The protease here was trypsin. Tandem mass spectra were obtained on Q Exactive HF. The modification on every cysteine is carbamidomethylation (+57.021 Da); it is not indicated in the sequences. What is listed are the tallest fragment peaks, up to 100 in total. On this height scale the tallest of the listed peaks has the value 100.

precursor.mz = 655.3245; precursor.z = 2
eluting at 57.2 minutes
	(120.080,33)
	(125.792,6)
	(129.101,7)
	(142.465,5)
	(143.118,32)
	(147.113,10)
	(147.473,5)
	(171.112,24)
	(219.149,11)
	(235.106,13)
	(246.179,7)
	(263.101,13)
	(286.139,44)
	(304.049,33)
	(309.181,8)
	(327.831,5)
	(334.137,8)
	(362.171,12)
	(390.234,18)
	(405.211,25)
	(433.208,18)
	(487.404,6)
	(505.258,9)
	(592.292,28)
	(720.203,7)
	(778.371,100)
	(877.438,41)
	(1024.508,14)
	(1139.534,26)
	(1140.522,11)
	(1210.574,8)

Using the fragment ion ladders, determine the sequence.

The precursor, m/z 655.3245 with charge state 2+, has neutral mass 1308.634 Da.

The y series is read from the C-terminus and starts from water plus a proton (19.018):
y1 147.113: +128.095 = K
y2 246.179: +99.066 = V
y4 390.234: +144.055 = possibly G + S
y5 505.258: +115.024 = D
y6 592.292: +87.034 = S
y7 778.371: +186.079 = W
y8 877.438: +99.067 = V
y9 1024.508: +147.070 = F
y10 1139.534: +115.026 = D
y11 1210.574: +71.040 = A
From the final y ion to the whole peptide (MH+): 99.07 = V

b-ion series, N-terminus onward, starting at 1.007 (a proton):
b2 171.112: +170.105 = possibly A + V, or G + L/I
b3 286.139: +115.027 = D
b4 433.208: +147.069 = F

Combined: VADFVWSD{144.055}VK. These steps give only the mass of each gap.

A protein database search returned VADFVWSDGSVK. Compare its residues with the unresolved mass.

GS weighs 144.053, for the gap of 144.055.
The peptide's calculated mass is 1308.635 Da.

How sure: firm, 99%
Peak annotations: immonium F at 120.080 | y1-H2O+ at 129.101 | a2+ at 143.118 | y1+ at 147.113 | b2+ at 171.112 | internal DF-CO at 235.106 | y2+ at 246.179 | internal DF at 263.101 | b3+ at 286.139 | internal ADF at 334.137 | internal DFV at 362.171 | y4+ at 390.234 | a4+ at 405.211 | b4+ at 433.208 | y5+ at 505.258 | y6+ at 592.292 | y7+ at 778.371 | y8+ at 877.438 | y9+ at 1024.508 | y10+ at 1139.534 | y11+ at 1210.574